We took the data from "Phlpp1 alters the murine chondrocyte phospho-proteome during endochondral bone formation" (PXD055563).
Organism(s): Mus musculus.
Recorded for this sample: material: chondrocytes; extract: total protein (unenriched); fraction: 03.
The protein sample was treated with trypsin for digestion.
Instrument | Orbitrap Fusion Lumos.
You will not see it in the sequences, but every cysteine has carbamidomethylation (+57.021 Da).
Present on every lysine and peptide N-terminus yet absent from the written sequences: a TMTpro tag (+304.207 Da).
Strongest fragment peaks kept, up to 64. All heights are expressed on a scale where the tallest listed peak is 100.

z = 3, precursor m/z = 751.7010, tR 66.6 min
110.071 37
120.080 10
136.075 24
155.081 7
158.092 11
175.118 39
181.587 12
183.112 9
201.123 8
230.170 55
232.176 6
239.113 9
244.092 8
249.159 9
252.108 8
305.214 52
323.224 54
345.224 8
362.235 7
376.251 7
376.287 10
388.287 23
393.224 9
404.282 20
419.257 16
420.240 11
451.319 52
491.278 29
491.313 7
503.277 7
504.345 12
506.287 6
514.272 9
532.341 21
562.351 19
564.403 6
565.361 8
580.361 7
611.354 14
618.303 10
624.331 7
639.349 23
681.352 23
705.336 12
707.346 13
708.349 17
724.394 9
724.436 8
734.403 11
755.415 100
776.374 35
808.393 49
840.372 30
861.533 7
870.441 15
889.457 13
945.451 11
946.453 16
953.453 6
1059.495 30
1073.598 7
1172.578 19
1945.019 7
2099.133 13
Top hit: M(+15.99)DDSALQLNHTANEFAR 99%
Modifications: oxidation on M1 | Formula: C88[13C]7H150N26[15N]2O33S | Calculated monoisotopic mass: 2252.0816 Da | Precursor error: -0.2 ppm | Share of listed intensity explained: 34% | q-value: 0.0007 | Protein: Sorting nexin-18 (Snx18, Q91ZR2) | Residues: 428-444 | Taxon: Mus musculus | Order taken from the database: M1-A5, A12-E14, F15-A16
Identified fragments:
H immonium: 110.071
F immonium: 120.080
y1-NH3: 158.092
y1: 175.118
tag ion: 305.214
y3: 393.224
b2-CH4SO: 503.277
y5-H2O: 618.303
b4-CH4SO: 705.336
y6: 707.346
b5-CH4SO: 776.374
y7: 808.393
b5: 840.372
b6-CH4SO: 889.457
y8: 945.451
b6: 953.453
y9: 1059.495
y10: 1172.578